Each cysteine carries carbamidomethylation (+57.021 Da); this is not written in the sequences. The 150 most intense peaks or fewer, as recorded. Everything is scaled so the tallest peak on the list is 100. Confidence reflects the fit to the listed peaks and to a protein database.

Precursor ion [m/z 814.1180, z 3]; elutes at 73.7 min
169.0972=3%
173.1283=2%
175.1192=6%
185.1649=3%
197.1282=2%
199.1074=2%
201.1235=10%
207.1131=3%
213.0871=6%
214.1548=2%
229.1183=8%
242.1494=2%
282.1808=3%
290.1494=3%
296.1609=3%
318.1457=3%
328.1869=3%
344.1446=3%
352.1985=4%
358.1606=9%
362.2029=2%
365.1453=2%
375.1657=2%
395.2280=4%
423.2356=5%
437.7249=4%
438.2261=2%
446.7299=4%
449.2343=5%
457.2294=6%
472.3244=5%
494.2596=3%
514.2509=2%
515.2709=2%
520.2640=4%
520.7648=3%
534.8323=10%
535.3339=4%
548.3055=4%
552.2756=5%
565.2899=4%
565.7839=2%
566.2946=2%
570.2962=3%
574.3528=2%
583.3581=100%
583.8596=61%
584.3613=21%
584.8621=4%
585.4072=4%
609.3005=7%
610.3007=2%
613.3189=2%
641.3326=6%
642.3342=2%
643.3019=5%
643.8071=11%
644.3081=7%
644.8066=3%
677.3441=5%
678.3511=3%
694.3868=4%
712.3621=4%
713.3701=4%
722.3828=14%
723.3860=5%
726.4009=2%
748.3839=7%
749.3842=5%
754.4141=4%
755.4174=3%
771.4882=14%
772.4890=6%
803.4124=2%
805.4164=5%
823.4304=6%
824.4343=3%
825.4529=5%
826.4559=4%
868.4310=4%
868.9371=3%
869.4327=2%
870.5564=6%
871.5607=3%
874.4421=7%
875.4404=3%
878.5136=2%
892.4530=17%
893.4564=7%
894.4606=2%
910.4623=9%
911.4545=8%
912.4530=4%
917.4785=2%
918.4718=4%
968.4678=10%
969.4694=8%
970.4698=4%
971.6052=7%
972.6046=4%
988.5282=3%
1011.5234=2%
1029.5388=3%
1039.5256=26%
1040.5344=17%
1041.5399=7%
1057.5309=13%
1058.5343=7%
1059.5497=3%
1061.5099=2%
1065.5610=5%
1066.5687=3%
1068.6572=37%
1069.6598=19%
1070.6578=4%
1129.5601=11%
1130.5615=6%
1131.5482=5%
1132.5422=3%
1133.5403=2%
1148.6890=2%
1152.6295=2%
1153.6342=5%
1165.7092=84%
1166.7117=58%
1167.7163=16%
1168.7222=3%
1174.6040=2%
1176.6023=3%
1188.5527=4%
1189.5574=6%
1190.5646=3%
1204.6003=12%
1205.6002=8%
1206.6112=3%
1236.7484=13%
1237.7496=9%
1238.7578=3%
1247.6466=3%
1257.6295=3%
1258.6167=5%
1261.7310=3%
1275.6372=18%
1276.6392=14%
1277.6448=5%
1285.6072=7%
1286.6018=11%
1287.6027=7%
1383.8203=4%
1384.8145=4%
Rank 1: TIHAEGITSFFAPPTVWIALLR (prob. 0.99)
Mods: none
Chemical formula: C117H178N28O29
Intensity explained: 70%
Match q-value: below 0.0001
Organism: Cupriavidus necator
Stretches of unproven order: T1-H3, A19-L21
Annotation: 583.3581 is y10^2; 1165.7092 is y10; 583.8596 is y10^2 M+1; 1166.7117 is y10 M+1; 1068.6572 is y9; 1039.5256 is b10-18; 584.3613 is y10^2 M+2; 1069.6598 is y9 M+1; 1275.6372 is b12; 892.4530 is b9-18; 1040.5344 is b10-18 M+1; 1167.7163 is y10 M+2; 771.4882 is y6; 722.3828 is b7; 1276.6392 is b12 M+1; 1057.5309 is b10; 1236.7484 is y11; 1204.6003 is b11; 201.1235 is int TV; 534.8323 is y9^2; 1237.7496 is y11 M+1; 910.4623 is b9; 1205.6002 is b11 M+1; 1058.5343 is b10 M+1; 1041.5399 is b10-18 M+2; 609.3005 is b6; 893.4564 is b9-18 M+1; 971.6052 is y8; 772.4890 is y6 M+1; 175.1192 is y1; 823.4304 is b8; 870.5564 is y7; 472.3244 is y4; 805.4164 is b8-18; 423.2356 is b4; 552.2756 is b5; 723.3860 is b7 M+1; 1277.6448 is b12 M+2; 694.3868 is a7; 1383.8203 is y12; 585.4072 is y5; 1070.6578 is y9 M+2; 352.1985 is b3; 520.2640 is b10-18^2; 1384.8145 is y12 M+1; 972.6046 is y8 M+1; 395.2280 is int PPTV; 584.8621 is y10^2 M+3; 535.3339 is y9^2 M+1; 446.7299 is b9-18^2; 1257.6295 is b12-18; 296.1609 is int PPT; 871.5607 is y7 M+1; 1176.6023 is a11; 520.7648 is b10-18^2 M+1; 1168.7222 is y10 M+3; 824.4343 is b8 M+1; 1029.5388 is a10; 1238.7578 is y11 M+2; 1247.6466 is a12; 1206.6112 is b11 M+2; 574.3528 is y10-18^2; 199.1074 is int PT; 173.1283 is int TV-28; 1148.6890 is y10-17; 197.1282 is b2-18; 610.3007 is b6 M+1; 1011.5234 is b19-18^2; 894.4606 is b9-18 M+2
Probable second peptide in the scan: APDPLAFLVDLPGYGYAEVSGSAK (3+), giving 169.0972 is b2; 362.2029 is y4; 449.2343 is y5; 494.2596 is b5; 548.3055 is y6; 677.3441 is y7; 712.3621 is b7; 748.3839 is y8; 825.4529 is b8; 968.4678 is y10; 1152.6295 is b11; 1188.5527 is y12; 1285.6072 is y13

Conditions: Species: Cupriavidus necator H16. Experimental condition: strain: H16 (DSM 428); genome: GCA_000009285.2; material: whole cells; setting: chemostat steady state; medium: minimal medium, ammonium limitation (fructose carbon source); dilution rate: 0.20 per hour. Proteolytic enzyme: trypsin. Note that the data were acquired on Q Exactive HF with HCD fragmentation.